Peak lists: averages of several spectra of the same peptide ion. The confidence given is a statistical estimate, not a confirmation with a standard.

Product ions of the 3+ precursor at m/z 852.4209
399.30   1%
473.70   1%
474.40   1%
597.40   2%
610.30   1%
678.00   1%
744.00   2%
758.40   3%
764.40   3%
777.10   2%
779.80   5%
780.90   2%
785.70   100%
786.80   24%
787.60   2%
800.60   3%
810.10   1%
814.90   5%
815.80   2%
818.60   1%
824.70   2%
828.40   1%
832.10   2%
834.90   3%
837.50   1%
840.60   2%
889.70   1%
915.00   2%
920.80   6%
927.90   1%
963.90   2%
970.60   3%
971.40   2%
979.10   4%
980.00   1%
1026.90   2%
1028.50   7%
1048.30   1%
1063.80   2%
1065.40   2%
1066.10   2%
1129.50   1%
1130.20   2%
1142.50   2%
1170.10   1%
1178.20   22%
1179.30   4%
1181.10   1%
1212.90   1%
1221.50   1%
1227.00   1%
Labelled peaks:
m/z 597.40: y5
m/z 800.60: y14^2
m/z 979.10: y17^2
m/z 1178.20: y21^2
m/z 785.70: y21^3
m/z 814.90: y22^3
Peptide: ISPMAVEEVIEM(ox)QGLSLDPTSHR
Confidence: high
Modifications: oxidation on M12
Elemental formula: C108H179N29O38S2
Protein: Phosphate regulon transcriptional regulatory protein PhoB (phoB, P0AFJ5)
Position in protein: 123-145
Organism: Escherichia coli
Residues whose order the peaks leave open: P3-V6, E7-V9, I10-D18, P19-R23

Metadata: Derived from Escherichia coli. Dissociation method: CID. Expect fragment mass errors of up to 0.5 m/z.